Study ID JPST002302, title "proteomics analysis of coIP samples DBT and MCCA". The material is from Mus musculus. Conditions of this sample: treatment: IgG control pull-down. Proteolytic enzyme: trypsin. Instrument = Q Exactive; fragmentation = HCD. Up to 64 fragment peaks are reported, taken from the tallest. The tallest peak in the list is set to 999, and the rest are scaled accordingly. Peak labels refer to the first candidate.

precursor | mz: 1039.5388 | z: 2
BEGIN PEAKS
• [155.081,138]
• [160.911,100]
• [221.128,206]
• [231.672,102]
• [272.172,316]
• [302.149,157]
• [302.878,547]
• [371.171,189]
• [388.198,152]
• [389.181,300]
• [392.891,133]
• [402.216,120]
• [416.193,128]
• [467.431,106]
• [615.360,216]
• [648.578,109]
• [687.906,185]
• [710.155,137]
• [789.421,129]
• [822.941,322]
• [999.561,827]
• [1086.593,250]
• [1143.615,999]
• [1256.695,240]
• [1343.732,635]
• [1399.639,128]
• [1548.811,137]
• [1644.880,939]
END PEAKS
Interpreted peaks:
| m/z | ion |
|---|---|
| 272.172 | y2 +PR |
| 615.360 | y5 +PVF |
| 789.421 | y7 +SS |
| 999.561 | y9 +PL |
| 1086.593 | y10 +S |
| 1143.615 | y11 +G |
| 1256.695 | y12 +L |
| 1343.732 | y13 +S |
| 1644.880 | y16 +PGF |
| 822.941 | y16++ |
| 402.216 | y3-NH3 |
| 416.193 | b5-H2O |
| 221.128 | a2 |
| 155.081 | int. PG |
| 302.149 | int. PGF |
| 389.181 | int. PGFS |
Proposed peptide: TFGGAPGFSLGSPLSSPVFPR
Est. probability: 90%
Modified residues: none
Molecular formula: C97H144N24O27
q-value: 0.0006
Source protein: Desmin (Des, P31001)
Residues: 17-37
Species: Mus musculus
Measured neutral mass: 2077.063 Da
Order taken from the database: T1-A5, P6-F8, P13-L14, P17-F19, P20-R21